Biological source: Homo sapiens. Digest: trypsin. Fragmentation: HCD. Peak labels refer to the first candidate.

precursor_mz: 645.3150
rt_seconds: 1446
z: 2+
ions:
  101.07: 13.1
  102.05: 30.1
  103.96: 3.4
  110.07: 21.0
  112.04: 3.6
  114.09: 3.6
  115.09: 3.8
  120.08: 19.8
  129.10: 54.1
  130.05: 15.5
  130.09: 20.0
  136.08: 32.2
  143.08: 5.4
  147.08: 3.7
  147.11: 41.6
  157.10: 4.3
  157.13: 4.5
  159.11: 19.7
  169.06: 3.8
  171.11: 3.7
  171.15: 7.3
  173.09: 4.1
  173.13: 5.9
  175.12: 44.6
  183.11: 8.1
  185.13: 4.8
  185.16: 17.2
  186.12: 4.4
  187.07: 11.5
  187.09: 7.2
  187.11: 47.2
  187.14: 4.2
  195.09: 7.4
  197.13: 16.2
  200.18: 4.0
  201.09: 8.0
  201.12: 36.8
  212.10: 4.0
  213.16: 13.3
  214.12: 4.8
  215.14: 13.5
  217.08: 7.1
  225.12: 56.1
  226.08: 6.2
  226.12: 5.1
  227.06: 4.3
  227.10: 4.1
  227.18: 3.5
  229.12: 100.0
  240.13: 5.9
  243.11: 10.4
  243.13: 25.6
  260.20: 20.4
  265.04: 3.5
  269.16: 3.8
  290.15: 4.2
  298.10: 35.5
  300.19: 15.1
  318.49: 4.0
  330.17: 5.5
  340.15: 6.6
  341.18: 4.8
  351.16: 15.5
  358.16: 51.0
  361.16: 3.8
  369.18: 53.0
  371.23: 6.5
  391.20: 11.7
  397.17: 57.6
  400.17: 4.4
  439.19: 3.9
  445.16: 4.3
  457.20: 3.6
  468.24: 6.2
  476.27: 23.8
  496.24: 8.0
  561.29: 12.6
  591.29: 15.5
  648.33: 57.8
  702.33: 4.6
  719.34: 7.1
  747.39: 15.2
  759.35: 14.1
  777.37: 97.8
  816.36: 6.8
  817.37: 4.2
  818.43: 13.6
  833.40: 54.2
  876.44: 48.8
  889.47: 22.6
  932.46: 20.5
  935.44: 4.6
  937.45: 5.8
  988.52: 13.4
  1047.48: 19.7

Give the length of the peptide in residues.
The peptide has 11 residues.

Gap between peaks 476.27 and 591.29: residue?
The residue matching the gap of 115.02 is aspartate (D), residue mass 115.03.

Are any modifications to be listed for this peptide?
Yes. What should be reported: acetylation on the N-terminus.

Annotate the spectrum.
147.11: y1
260.20: y2
476.27: y4
591.29: y5
719.34: y6
833.40: y7
932.46: y8
1047.48: y9
130.05: b1
243.13: b2
358.16: b3
129.10: y1-H2O
130.09: y1-NH3
371.23: y3-H2O
702.33: y6-NH3
816.36: y7-NH3
225.12: b2-H2O
340.15: b3-H2O
102.05: a1
215.14: a2
330.17: a3
445.16: NQDS internal
101.07: immonium Q

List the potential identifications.
(ac)-SLDVNQDSELK (confidence 99%)

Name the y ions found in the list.
y1, y2, y4, y5, y6, y7, y8 and y9.

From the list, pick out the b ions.
b1, b2 and b3.